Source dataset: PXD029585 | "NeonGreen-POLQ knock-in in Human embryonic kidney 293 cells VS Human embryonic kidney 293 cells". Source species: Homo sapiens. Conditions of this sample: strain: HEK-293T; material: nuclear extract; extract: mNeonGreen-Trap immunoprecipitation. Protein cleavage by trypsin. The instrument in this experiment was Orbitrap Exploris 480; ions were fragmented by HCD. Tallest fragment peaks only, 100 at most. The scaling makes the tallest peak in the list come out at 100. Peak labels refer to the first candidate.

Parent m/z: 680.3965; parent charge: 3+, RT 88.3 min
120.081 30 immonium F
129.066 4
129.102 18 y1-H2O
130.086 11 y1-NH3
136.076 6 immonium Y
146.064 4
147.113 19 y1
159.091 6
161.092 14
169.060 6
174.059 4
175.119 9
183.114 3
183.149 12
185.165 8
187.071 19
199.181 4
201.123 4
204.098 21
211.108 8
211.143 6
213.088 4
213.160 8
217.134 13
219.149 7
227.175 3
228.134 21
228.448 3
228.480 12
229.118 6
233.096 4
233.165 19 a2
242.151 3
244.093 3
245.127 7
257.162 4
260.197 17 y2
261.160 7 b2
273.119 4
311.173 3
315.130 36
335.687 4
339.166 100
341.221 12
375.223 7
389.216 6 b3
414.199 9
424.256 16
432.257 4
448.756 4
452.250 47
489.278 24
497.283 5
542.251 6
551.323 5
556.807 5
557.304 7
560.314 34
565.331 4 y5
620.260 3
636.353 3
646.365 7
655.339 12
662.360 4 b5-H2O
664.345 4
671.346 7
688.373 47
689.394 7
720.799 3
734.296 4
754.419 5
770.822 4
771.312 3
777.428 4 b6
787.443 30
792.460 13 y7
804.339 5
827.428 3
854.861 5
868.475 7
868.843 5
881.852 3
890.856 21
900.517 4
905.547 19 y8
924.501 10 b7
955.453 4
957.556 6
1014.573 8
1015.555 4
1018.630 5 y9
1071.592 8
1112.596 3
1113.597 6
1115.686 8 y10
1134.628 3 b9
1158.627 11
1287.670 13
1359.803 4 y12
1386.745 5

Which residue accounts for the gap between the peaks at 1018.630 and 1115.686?
The gap amounts to 97.056; the matching residue is proline (P) at residue mass 97.053.

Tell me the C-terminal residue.
Lysine, symbol K.

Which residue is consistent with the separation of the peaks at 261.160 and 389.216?
The difference is 128.056, which corresponds to glutamine (Q), residue mass 128.059.

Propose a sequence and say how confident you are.
LFQKYPFPILINSAFLK
P(correct): 0.99